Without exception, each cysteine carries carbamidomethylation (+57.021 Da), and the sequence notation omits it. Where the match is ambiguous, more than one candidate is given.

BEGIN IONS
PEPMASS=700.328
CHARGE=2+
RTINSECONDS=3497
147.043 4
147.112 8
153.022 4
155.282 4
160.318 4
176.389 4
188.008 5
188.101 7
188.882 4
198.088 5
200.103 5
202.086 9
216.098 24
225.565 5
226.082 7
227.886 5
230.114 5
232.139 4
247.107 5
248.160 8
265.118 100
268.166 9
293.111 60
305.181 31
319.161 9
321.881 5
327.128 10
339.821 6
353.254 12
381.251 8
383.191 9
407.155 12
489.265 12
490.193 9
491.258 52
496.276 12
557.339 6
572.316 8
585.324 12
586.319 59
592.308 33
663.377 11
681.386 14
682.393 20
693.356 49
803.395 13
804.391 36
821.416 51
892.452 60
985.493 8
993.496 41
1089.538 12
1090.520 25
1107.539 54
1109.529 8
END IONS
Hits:
- YENTAQTTWGTK, 99%
Formula: C61H90N16O22
Monoisotopic mass: 1398.6416 Da
Explained intensity: 70%
Backbone bonds with an ion: 10 of 11
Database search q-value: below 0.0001
Neutral mass: 1398.641 Da
Fragment ions:
* 147.112 = y1
* 248.160 = y2
* 305.181 = y3
* 491.258 = y4
* 592.308 = y5
* 693.356 = y6
* 821.416 = y7
* 892.452 = y8
* 993.496 = y9
* 1107.539 = y10
* 293.111 = b2
* 407.155 = b3
* 803.395 = y7-18
* 804.391 = y7-17
* 1089.538 = y10-18
* 1090.520 = y10-17
* 490.193 = b4-18
* 265.118 = a2
* 188.101 = int(NT-28)
* 198.088 = int(NT-18)
* 200.103 = int(AQ)
* 216.098 = int(NT)
* 230.114 = int(QT)

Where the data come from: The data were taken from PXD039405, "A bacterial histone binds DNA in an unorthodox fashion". Whole cell extracts or sucrose-gradient fractions digested with LysC/trypsin (iST PreOmics kit); nano-LC C18 with DMSO/formic acid gradients; data-dependent positive mode on Q Exactive (HCD) or LTQ Orbitrap Velos (CID); MaxQuant label-free quantification. Recorded for this sample: organism: Bdellovibrio bacteriovorus; material: cells; extract: whole cell extract; method: Q Exactive, HCD, 120 min gradient. Protease for the digest: trypsin. Ion dissociation was performed by HCD.